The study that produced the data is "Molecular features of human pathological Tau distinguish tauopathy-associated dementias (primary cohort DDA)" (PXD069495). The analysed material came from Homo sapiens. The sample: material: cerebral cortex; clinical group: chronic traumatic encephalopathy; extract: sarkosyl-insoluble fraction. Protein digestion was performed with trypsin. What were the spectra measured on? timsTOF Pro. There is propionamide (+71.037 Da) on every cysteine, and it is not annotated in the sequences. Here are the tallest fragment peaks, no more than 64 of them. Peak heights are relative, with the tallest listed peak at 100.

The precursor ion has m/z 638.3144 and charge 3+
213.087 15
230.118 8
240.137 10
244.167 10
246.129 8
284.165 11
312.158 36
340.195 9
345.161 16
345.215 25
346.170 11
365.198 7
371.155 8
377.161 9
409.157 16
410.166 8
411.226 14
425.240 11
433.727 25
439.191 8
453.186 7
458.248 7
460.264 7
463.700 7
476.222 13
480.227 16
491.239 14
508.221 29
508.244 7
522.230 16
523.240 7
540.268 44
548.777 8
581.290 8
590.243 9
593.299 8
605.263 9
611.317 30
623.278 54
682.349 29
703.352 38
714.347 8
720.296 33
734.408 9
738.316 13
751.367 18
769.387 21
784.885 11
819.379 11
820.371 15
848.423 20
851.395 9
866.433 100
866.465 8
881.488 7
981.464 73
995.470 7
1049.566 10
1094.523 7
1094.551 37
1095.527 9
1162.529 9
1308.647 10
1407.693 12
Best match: VCAYPDVIDPSAHETPK
Probability: 99%
Lower-ranked matches: none in contention
Modified residues: only the fixed ones
Elemental formula: C84H129N21O28S
Precursor mass error: +9.2 ppm
Share of listed intensity explained: 72%
Bond coverage: 12 of 16
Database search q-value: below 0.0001
Organism: Homo sapiens
Observed mass: 1911.921 Da
Residues whose order the peaks leave open: V1-A3, H13-E14, P16-K17
Interpreted peaks: 866.433 [y8], 981.464 [y9], 623.278 [PSAHET internal], 540.268 [PDVID internal], 703.352 [y13++], 1094.551 [y10], 312.158 [PDV internal], 720.296 [b6], 611.317 [y5], 508.221 [b4], 682.349 [y6], 433.727 [y8++], 345.215 [y3], 769.387 [y7], 848.423 [y8-H2O], 751.367 [y7-H2O], 409.157 [CAY internal], 480.227 [a4], 345.161 [b3], 522.230 [PSAHE internal], 213.087 [PD internal], 491.239 [y9++], 819.379 [b7], 425.240 [PDVI internal], 784.885 [y14++], 1308.647 [y12], 244.167 [y2], 593.299 [y5-H2O], 246.129 [a2], 371.155 [DPSA internal]